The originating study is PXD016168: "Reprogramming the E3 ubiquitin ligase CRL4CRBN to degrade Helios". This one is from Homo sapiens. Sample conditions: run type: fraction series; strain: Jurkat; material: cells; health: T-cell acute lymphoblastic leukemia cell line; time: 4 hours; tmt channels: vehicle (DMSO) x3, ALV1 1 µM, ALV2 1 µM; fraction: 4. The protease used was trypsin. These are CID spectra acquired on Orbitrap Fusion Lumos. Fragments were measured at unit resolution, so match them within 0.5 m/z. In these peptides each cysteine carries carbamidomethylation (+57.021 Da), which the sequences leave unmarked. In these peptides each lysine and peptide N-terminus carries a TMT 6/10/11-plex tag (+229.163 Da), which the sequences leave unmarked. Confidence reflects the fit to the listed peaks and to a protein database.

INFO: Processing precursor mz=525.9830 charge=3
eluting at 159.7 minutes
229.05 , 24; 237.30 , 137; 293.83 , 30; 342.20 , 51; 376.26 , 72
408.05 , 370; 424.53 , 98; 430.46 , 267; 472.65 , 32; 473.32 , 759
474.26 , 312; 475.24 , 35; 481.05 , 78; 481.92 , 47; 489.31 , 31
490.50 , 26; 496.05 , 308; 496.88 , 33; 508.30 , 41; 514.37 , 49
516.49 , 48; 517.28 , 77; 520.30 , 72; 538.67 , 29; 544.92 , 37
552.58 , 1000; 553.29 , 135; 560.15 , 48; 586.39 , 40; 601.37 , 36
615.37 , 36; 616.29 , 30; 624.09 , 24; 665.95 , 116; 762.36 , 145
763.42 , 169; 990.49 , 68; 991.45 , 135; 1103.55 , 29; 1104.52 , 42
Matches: {"NISAFPMLPK": "99%"}
Modifications: only the fixed ones | Formula: C68[13C]8H124N14[15N]2O17S | Theoretical neutral mass: 1574.9260 Da | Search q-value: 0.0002 | From protein: Nuclear receptor coactivator 3 (NCOA3, Q9Y6Q9) | Protein's organism: Homo sapiens | Observed mass: 1574.927 Da | Order taken from the database: N1-A4
Ions assigned:
229.05 , 24 n/a; 237.30 , 137 y2 2+; 293.83 , 30 y3 2+; 342.20 , 51 n/a; 376.26 , 72 y1
408.05 , 370 y5 2+; 424.53 , 98 n/a; 430.46 , 267 b6 2+; 472.65 , 32 n/a; 473.32 , 759 y2
474.26 , 312 y2 M+1; 475.24 , 35 n/a; 481.05 , 78 n/a; 481.92 , 47 n/a; 489.31 , 31 n/a
490.50 , 26 n/a; 496.05 , 308 b7 2+; 496.88 , 33 n/a; 508.30 , 41 n/a; 514.37 , 49 n/a
516.49 , 48 n/a; 517.28 , 77 n/a; 520.30 , 72 n/a; 538.67 , 29 n/a; 544.92 , 37 n/a
552.58 , 1000 b8 2+; 553.29 , 135 n/a; 560.15 , 48 n/a; 586.39 , 40 y3; 601.37 , 36 n/a
615.37 , 36 b4; 616.29 , 30 n/a; 624.09 , 24 n/a; 665.95 , 116 n/a; 762.36 , 145 b5
763.42 , 169 n/a; 990.49 , 68 b7; 991.45 , 135 n/a; 1103.55 , 29 b8; 1104.52 , 42 n/a